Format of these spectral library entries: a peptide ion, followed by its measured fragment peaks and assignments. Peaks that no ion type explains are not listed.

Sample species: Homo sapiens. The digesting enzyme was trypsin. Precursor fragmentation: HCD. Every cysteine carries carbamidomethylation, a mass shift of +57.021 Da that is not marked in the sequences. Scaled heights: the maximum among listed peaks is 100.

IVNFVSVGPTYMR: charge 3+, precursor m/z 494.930
• (120.081 35) "immonium F"
• (127.087 20) "GP-CO internal"
• (136.076 19) "immonium Y"
• (155.082 17) "GP internal"
• (158.092 10) "y1-NH3"
• (159.113 25) "VS-CO internal"
• (171.114 13) "PT-CO internal"
• (175.119 48) "y1"
• (185.165 79) "a2"
• (187.109 17) "VS internal"
• (199.108 11) "PT internal"
• (213.160 36) "b2"
• (214.119 23) "VN internal"
• (234.124 61) "NF-CO internal"
• (262.119 41) "NF internal"
• (276.633 11) "y4-H2O++"
• (289.132 17) "y2-NH3"
• (306.160 40) "y2"
• (327.203 49) "b3"
• (334.165 40) "y5++"
• (361.187 57) "VNF internal"
• (446.276 16) "a4"
• (452.196 10) "y3-NH3"
• (469.223 81) "y3"
• (474.276 29) "b4"
• (552.260 9) "y4-H2O"
• (570.270 100) "y4"
• (642.364 19) "b6-H2O"
• (649.312 17) "y5-H2O"
• (667.325 95) "y5"
• (706.334 22) "y6-H2O"
• (724.345 96) "y6"
• (892.437 11) "y8-H2O"
• (910.447 23) "y8"
ID confidence: almost certain

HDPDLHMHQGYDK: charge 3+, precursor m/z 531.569
• (129.103 30) "y1-H2O"
• (130.087 28) "y1-NH3"
• (136.076 13) "immonium Y"
• (147.113 23) "y1"
• (213.087 9) "DP internal"
• (235.083 8) "b2-H2O"
• (251.151 9) "LH internal"
• (253.093 100) "b2"
• (262.140 12) "y2"
• (358.160 13) "b6++"
• (439.696 7) "y7++"
• (463.229 8) "PDLH internal"
• (464.175 6) "QGYD internal"
• (465.170 19) "b4"
• (482.230 12) "y4"
• (508.222 11) "y8++"
• (525.899 7) "prec-NH3+++"
• (564.770 15) "y9++"
• (578.258 19) "b5"
• (593.260 10) "y5-NH3"
• (610.279 11) "y5"
• (661.805 6) "y11-H2O++"
• (670.806 28) "y11++"
• (715.311 10) "b6"
• (731.335 7) "PDLHMH internal"
• (747.342 25) "y6"
• (846.358 8) "b7"
• (878.383 25) "y7"
• (1015.441 7) "y8"
ID confidence: almost certain

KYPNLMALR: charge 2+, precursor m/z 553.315
• (84.081 40) "immonium K-NH3"
• (86.097 56) "immonium L/I"
• (104.053 4) "immonium M"
• (136.076 28) "immonium Y"
• (175.119 15) "y1"
• (274.155 4) "b2-H2O"
• (292.166 7) "b2"
• (325.187 6) "PNL internal"
• (359.241 4) "y3"
• (407.736 17) "y7++"
• (490.280 8) "y4"
• (717.401 9) "y6"
• (797.438 3) "y7-NH3"
• (814.460 100) "y7"
• (977.521 10) "y8"
ID confidence: almost certain

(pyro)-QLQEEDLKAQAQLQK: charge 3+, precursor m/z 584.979
• (129.103 89) "y1-H2O"
• (130.087 18) "y1-NH3"
• (147.114 22) "y1"
• (197.130 100) "a2"
• (200.104 22) "AQ internal"
• (207.114 7) "b2-H2O"
• (225.125 53) "b2"
• (240.099 16) "QE-H2O internal"
• (241.083 58) "EE-H2O internal"
• (242.151 28) "LQ internal"
• (242.187 12) "LK internal"
• (245.078 11) "ED internal"
• (257.162 13) "y2-H2O"
• (258.110 25) "QE internal"
• (258.146 26) "y2-NH3"
• (259.091 7) "EE internal"
• (275.173 17) "y2"
• (313.189 6) "AQL internal"
• (325.190 6) "a3"
• (353.184 73) "b3"
• (356.111 15) "EED-H2O internal"
• (374.121 9) "EED internal"
• (388.257 28) "y3"
• (457.777 10) "y8++"
• (482.225 10) "b4"
• (499.291 14) "y4-NH3"
• (514.319 16) "y9++"
• (516.317 13) "y4"
• (571.836 6) "y10++"
• (587.355 45) "y5"
• (627.353 8) "y11-H2O++"
• (691.872 7) "y12-H2O++"
• (698.388 22) "y6-NH3"
• (700.874 5) "y12++"
• (701.371 7) "y12++ iso1"
• (715.414 24) "y6"
• (769.430 13) "y7-NH3"
• (786.451 92) "y7"
• (914.548 15) "y8"
ID confidence: almost certain